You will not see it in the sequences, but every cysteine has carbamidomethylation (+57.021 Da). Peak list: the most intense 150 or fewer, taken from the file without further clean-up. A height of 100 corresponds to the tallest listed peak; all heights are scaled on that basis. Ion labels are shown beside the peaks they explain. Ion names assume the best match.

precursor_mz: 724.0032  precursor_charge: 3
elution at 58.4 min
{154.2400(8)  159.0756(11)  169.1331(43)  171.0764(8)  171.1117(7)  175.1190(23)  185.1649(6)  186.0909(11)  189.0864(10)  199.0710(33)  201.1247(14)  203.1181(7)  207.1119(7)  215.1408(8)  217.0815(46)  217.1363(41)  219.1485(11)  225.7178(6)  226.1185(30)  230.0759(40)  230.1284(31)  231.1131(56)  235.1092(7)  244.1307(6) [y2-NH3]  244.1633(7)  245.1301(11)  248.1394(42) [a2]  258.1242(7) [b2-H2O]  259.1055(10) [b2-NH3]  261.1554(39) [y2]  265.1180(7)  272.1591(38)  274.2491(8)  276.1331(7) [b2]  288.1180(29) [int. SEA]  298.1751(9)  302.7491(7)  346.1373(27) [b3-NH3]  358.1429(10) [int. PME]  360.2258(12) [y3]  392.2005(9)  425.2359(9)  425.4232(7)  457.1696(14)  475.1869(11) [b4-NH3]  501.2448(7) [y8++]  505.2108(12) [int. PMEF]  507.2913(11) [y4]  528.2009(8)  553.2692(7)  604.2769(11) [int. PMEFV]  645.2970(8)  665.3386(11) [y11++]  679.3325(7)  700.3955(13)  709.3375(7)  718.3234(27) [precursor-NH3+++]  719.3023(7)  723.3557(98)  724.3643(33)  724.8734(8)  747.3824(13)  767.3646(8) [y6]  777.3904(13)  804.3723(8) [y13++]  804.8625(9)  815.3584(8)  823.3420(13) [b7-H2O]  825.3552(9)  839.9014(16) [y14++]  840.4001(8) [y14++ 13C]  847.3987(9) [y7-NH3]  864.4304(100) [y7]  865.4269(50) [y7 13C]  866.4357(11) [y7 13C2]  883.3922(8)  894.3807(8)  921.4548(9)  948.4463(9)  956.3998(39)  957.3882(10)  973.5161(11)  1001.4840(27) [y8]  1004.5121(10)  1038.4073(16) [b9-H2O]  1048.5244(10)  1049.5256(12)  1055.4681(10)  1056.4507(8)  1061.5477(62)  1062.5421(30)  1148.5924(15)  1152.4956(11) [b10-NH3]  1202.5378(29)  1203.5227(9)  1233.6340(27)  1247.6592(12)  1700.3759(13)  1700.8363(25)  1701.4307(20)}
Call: QFSEAYDTNLHPMEFVNK
Estimated probability: 99%
Formula: C97H140N24O31S
Calculated mass: 2168.9837 Da
Mass error: +1.9 ppm
Intensity explained: 31%
Cleavages seen: 10 of 17
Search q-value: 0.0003
Neutral mass: 2168.988 Da
Stretches of unproven order: Q1-F2, S3-E4, Y6-D7, T8-L10, M13-E14, N17-K18

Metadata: In terms of species, the sample is from Drosophila melanogaster. Recorded for this sample: material: flight muscle. Protease used: trypsin. Instrument: Q Exactive HF, HCD.